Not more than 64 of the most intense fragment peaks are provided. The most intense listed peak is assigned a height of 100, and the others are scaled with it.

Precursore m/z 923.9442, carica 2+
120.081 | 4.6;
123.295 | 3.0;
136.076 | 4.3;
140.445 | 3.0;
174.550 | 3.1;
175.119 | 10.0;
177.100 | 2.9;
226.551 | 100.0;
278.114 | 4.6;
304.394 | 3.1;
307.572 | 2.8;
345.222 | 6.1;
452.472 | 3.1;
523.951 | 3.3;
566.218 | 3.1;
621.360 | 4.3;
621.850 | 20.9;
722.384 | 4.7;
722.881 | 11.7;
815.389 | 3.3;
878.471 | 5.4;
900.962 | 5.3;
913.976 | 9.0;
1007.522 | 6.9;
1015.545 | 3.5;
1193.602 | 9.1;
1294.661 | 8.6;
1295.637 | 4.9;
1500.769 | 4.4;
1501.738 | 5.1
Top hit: GYGFQTWETSPAYAIR - high
Modifications: none; Chemical formula: C86H119N21O25; Error: +2.8 ppm; Explained intensity: 20%; Cleavages seen: 6 of 15; Order not fixed by the main ion series: G1-G3, F4-Q5, T9-I15
Identified fragments: {"y1": 175.119, "y8": 878.471, "y9": 1007.522, "y10": 1193.602, "y11": 1294.661, "b3": 278.114, "imm(F)": 120.081, "imm(Y)": 136.076}

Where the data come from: In terms of species, the sample is from Fomitopsis pinicola. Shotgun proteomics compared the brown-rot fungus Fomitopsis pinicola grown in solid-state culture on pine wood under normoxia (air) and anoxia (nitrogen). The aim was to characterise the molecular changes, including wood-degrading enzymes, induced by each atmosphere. The sample was digested using trypsin. The spectra were recorded on Orbitrap Exploris 480.